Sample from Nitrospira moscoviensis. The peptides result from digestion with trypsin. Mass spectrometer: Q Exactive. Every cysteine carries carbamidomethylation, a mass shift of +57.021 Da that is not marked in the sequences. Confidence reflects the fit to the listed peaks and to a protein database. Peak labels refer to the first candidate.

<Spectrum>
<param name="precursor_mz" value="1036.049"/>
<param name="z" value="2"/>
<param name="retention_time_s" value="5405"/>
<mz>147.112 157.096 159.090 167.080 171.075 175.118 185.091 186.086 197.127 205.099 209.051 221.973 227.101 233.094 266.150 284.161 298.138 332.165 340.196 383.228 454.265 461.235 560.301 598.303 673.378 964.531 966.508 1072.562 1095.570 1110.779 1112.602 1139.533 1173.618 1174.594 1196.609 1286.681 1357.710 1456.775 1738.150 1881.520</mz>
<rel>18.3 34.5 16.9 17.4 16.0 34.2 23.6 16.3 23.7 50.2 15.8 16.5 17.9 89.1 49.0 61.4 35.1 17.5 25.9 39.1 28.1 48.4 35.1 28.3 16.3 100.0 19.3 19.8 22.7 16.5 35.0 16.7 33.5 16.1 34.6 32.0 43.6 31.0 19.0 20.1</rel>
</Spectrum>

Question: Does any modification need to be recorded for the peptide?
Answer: No modifications to list.

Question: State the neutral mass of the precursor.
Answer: 2070.083 Da, found by subtracting 1.00728 from the m/z and multiplying the difference by 2.

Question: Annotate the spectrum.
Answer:
147.112  y1
461.235  y5
560.301  y6
673.378  y7
1072.562  y11
1173.618  y12
1286.681  y13
1357.710  y14
1456.775  y15
233.094  b2
332.165  b3
205.099  a2
266.150  int(VPS-H2O)
284.161  int(VPS)
383.228  int(VPSV)
454.265  int(PSVVA)

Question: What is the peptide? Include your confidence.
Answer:
* TMVPSVVALTDNGLIVGDAAK - 90%

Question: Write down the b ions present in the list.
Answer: b2 and b3.

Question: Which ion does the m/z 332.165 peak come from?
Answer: For m/z 332.165, the assignment is b3: the first 3 residues (TMV), charge 1+.